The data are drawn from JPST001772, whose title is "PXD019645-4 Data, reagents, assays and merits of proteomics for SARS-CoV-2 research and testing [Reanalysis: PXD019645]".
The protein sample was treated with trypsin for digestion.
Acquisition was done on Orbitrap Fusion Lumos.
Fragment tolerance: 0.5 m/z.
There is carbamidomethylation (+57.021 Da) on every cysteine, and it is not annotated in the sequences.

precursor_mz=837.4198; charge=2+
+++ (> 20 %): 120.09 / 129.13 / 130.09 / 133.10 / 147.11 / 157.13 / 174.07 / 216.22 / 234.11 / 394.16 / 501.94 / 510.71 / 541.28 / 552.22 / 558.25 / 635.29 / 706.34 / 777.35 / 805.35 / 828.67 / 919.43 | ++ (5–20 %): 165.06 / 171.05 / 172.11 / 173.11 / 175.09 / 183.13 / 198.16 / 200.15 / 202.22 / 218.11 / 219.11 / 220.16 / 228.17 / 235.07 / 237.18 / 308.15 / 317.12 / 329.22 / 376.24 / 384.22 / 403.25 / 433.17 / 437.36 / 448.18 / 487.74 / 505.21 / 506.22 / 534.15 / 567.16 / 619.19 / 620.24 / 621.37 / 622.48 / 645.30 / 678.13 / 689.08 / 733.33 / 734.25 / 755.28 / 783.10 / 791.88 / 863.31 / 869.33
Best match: RFETTAVNTLFCSK
P(correct): 0.99
Mods: only the fixed ones; Molecular formula: C73H116N20O23S; Calculated monoisotopic mass: 1672.8243 Da; Mass error: +0.5 ppm; Intensity explained: 52%; Bonds covered: 11 of 13; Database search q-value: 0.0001; Measured neutral mass: 1672.825 Da; Order not shown by the fragments: R1-E3
What each peak is: 147.11 (y1 +K); 234.11 (y2 +S); 394.16 (y3 +C); 541.28 (y4 +F); 755.28 (y6 +TL); 869.33 (y7 +N); 621.37 (y11^2); 433.17 (b3 +RFE); 534.15 (b4 +T); 635.29 (b5 +T); 706.34 (b6 +A); 805.35 (b7 +V); 919.43 (b8 +N); 510.71 (b9^2 +T); 129.13 (a1); 506.22 (a4); 828.67 (parent-H2O^2); 120.09 (imm. F)